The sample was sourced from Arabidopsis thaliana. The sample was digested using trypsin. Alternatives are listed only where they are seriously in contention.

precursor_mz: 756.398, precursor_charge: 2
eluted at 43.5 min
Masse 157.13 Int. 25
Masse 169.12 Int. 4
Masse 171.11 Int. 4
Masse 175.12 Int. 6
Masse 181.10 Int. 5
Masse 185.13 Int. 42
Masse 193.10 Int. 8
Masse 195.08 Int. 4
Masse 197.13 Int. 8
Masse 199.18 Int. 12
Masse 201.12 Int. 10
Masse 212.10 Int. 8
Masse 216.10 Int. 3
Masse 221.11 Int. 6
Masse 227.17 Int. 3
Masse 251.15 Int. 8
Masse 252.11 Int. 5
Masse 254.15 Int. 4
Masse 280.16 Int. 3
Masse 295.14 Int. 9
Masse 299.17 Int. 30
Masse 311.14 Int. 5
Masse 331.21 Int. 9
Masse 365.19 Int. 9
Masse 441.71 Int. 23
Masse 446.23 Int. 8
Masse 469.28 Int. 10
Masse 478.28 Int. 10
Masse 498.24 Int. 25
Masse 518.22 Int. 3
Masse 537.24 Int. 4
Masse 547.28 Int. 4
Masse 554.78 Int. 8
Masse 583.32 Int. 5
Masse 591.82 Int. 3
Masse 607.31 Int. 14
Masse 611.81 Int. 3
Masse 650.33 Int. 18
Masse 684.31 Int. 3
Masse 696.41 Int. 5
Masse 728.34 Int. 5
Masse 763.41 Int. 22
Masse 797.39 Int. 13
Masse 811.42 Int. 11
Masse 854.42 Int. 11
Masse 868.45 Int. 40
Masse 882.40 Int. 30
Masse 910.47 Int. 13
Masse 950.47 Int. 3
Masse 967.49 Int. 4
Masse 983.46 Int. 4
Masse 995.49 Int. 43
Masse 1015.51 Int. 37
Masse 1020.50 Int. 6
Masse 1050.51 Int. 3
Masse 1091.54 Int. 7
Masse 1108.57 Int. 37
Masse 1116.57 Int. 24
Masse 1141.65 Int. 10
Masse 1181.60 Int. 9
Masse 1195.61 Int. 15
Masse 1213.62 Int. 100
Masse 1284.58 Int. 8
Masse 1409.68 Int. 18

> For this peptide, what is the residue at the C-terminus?
The residue is serine (S).

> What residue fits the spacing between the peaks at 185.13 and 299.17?
The residue mass of asparagine (N) is 114.04, which matches the gap of 114.04.

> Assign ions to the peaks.
469.28 → y4
583.32 → y5 +N
696.41 → y6 +L
868.45 → y8 +GD
1015.51 → y9 +F
1116.57 → y10 +T
1213.62 → y11 +P
607.31 → y11++
185.13 → b2 +LA
299.17 → b3 +N
201.12 → y2-H2O
1195.61 → y11-H2O
157.13 → a2
199.18 → int. LI-CO
212.10 → int. NP
227.17 → int. LI
251.15 → int. HL
252.11 → int. NH
365.19 → int. LNH
478.28 → int. LNHL
518.22 → int. PTFGD

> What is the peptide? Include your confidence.
1) LANPTFGDLNHLIS, probability 99%

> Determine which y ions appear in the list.
y4, y5, y6, y8, y9, y10 and y11.

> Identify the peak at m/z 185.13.
The identity of the m/z 185.13 peak is b2: the first 2 residues (LA), charge 1+.

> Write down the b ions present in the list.
b2 and b3.

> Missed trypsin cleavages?
Zero.